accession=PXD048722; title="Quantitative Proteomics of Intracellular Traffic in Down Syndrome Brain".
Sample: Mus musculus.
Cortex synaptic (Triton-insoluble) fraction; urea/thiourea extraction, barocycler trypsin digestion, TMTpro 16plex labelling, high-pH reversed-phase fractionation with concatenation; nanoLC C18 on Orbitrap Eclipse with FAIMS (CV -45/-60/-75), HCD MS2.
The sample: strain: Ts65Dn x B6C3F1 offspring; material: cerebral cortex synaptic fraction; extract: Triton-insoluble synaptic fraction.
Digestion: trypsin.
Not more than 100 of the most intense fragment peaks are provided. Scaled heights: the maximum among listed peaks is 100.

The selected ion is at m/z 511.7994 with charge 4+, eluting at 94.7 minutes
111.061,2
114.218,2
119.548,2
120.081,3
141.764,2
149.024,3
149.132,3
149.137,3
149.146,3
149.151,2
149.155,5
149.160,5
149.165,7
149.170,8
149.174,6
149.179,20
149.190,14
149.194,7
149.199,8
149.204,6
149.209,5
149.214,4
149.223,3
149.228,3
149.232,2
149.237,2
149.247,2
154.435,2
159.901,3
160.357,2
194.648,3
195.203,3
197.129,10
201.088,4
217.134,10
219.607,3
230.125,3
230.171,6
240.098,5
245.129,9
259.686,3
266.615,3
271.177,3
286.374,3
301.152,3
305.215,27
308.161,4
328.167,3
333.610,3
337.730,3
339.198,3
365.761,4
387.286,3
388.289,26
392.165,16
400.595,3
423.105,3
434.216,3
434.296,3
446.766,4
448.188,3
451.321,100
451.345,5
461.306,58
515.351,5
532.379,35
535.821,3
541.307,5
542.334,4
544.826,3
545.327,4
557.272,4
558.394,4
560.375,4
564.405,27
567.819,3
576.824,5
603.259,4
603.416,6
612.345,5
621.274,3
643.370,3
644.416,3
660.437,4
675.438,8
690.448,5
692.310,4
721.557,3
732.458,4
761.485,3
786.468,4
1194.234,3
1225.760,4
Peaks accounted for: y1 +K[TMTpro] = 451.321 | y2 +I = 564.405 | b2 +VK[TMTpro] = 532.379 | b7 2+ = 541.307 | b8 2+ +A = 576.824 | b9 2+ +A = 612.345 | y1-NH3 = 434.296 | y3-NH3 = 675.438 | b2-NH3 = 515.351 | b8-H2O 2+ = 567.819 | internal TGAA = 301.152 | internal PFM[Oxidation] = 392.165 | internal PFM[Oxidation]TGA = 621.274 | imm. F = 120.081 | whole tag = 305.215
Suggested sequence: VK[TMTpro]PFM[Oxidation]TGAAEQIK[TMTpro], probability 99%
Mods: a TMTpro tag on K2, oxidation on M5 and a TMTpro tag on K13; Calculated mass: 2043.1684 Da; Bonds covered: 6 of 12; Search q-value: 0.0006; Organism: Mus musculus; Observed mass: 2043.168 Da